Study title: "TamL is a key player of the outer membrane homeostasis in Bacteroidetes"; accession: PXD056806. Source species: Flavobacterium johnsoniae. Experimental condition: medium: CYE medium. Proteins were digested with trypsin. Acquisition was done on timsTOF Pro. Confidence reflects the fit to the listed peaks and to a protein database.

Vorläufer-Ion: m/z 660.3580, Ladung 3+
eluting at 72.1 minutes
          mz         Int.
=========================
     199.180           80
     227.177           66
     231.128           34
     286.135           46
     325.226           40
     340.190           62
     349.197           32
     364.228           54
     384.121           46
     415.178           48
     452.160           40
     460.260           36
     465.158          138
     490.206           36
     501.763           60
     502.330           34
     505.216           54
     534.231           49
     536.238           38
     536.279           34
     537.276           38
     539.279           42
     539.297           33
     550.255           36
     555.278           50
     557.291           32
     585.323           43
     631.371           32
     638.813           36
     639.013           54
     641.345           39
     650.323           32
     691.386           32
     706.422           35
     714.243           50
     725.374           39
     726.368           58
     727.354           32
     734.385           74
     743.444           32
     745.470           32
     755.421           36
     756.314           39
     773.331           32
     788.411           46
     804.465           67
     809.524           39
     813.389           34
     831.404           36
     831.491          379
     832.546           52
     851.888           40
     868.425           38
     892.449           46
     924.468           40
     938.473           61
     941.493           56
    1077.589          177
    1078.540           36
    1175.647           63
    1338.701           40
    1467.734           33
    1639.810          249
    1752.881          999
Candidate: LILGDEYVNMSLENIKK
Match probability: 0.99
Modifications: none | Precursor mass error: +3.9 ppm | Intensity explained: 54% | Source protein: Uncharacterized membrane protein SpoIIM, required for sporulation (SAMN05444388_10630, A0A1M5PS71) | Position in protein: 127-143 | Observed mass: 1978.052 Da
Peak assignments:
502.330	y4
631.371	y5
831.491	y7
1175.647	y10
1338.701	y11
1467.734	y12
734.385	y12 2+
1639.810	y14
1752.881	y15
227.177	b2
641.345	b6
364.228	y6-NH3 2+
725.374	y12-H2O 2+
868.425	y15-NH3 2+
924.468	y16-H2O 2+
199.180	a2
415.178	internal LGDE
465.158	internal GDEY